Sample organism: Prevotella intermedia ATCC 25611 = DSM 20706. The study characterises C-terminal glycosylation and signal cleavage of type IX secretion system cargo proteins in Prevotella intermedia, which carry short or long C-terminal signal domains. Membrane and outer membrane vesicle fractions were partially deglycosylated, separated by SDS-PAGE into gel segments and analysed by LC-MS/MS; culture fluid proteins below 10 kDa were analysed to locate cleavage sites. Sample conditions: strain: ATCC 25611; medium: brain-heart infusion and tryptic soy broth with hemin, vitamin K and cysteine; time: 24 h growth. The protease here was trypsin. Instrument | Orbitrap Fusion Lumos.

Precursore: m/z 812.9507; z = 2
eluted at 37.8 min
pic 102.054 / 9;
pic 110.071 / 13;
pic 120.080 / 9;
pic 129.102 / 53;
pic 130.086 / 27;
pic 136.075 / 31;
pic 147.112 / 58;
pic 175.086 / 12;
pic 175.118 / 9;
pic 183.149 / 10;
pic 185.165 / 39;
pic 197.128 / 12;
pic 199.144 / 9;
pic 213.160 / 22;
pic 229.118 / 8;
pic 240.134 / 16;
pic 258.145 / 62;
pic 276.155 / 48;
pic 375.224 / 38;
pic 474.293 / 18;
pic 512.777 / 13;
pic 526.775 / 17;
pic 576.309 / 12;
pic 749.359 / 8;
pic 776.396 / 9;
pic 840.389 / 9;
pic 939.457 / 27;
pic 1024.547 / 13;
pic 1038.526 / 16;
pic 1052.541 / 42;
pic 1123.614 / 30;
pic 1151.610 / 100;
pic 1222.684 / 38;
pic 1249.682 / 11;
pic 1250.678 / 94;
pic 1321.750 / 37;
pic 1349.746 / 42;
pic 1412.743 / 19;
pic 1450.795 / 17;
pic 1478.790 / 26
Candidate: LVYEDRYLVVVEK
Match confidence: near certain, 99%
Molecular formula: C76H121N17O22 | Theoretical neutral mass: 1623.8872 Da | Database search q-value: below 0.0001 | Measured neutral mass: 1623.887 Da | Order not shown by the fragments: L1-V2, E4-R6
Peak annotations:
pic 102.054 / 9 Imm-E;
pic 110.071 / 13 none;
pic 120.080 / 9 none;
pic 129.102 / 53 y1-H2O;
pic 130.086 / 27 y1-NH3;
pic 136.075 / 31 Imm-Y;
pic 147.112 / 58 y1;
pic 175.086 / 12 none;
pic 175.118 / 9 none;
pic 183.149 / 10 none;
pic 185.165 / 39 a2;
pic 197.128 / 12 none;
pic 199.144 / 9 internal VV;
pic 213.160 / 22 b2;
pic 229.118 / 8 internal VE;
pic 240.134 / 16 none;
pic 258.145 / 62 y2-H2O;
pic 276.155 / 48 y2;
pic 375.224 / 38 y3;
pic 474.293 / 18 y4;
pic 512.777 / 13 none;
pic 526.775 / 17 b8^2;
pic 576.309 / 12 b9^2;
pic 749.359 / 8 none;
pic 776.396 / 9 b6;
pic 840.389 / 9 none;
pic 939.457 / 27 b7;
pic 1024.547 / 13 a8;
pic 1038.526 / 16 none;
pic 1052.541 / 42 b8;
pic 1123.614 / 30 a9;
pic 1151.610 / 100 b9;
pic 1222.684 / 38 a10;
pic 1249.682 / 11 y10;
pic 1250.678 / 94 b10;
pic 1321.750 / 37 a11;
pic 1349.746 / 42 b11;
pic 1412.743 / 19 y11;
pic 1450.795 / 17 a12;
pic 1478.790 / 26 b12